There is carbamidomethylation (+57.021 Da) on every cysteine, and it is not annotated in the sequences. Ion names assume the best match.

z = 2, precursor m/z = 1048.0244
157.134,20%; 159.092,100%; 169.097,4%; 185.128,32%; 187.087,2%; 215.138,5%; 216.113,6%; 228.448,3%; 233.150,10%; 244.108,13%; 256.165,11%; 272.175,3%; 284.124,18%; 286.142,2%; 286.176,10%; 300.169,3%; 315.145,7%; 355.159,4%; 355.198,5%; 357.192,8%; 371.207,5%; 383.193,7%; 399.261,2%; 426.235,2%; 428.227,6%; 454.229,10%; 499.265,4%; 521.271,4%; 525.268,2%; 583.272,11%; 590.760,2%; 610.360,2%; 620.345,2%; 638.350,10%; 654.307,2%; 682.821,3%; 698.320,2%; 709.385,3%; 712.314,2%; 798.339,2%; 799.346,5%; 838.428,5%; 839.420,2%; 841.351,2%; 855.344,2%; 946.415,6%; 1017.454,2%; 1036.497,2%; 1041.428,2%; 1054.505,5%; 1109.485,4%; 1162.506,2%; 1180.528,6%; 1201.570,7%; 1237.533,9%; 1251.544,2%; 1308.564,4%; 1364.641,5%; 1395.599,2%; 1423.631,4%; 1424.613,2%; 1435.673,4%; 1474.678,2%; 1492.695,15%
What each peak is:
233.150: y2
185.128: b2
256.165: b3
638.350: b7
709.385: b8
838.428: b9
1054.505: b11
1201.570: b12
1364.641: b13
1435.673: b14
1492.695: b15
215.138: y2-H2O
286.176: y3-H2O
399.261: y4-H2O
521.271: b6-H2O
620.345: b7-H2O
1036.497: b11-H2O
1474.678: b15-H2O
157.134: a2
610.360: a7
169.097: internal-AP
216.113: internal-GW-CO
244.108: internal-GW
272.175: internal-WI-CO
284.124: internal-PAD
286.142: internal-ADV
300.169: internal-WI
315.145: internal-AGW
355.159: internal-APAD
357.192: internal-GWI
371.207: internal-WIA
383.193: internal-PADV
428.227: internal-AGWI
454.229: internal-PADVA
583.272: internal-PADVAE
159.092: immonium W
Peptide candidates:
#1 ALAPADVAESEFYAGWIALT: 0.99
Mods: none; Molecular formula: C98H143N21O30; Monoisotopic mass: 2094.0310 Da; Precursor error: +1.6 ppm; Explained intensity: 81%; Bond coverage: 11 of 19; Source protein: Soluble lytic murein transglycosylase SdpA (sdpA, A0A0H3C7P1); Observed mass: 2094.034 Da

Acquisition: Species of origin: Caulobacter vibrioides. Sample details: strain: NA1000 derivative; material: cells; extract: anti-FLAG co-immunoprecipitation after formaldehyde crosslinking. Proteins were proteolysed with trypsin. Instrument: Q Exactive Plus (fragmentation by HCD).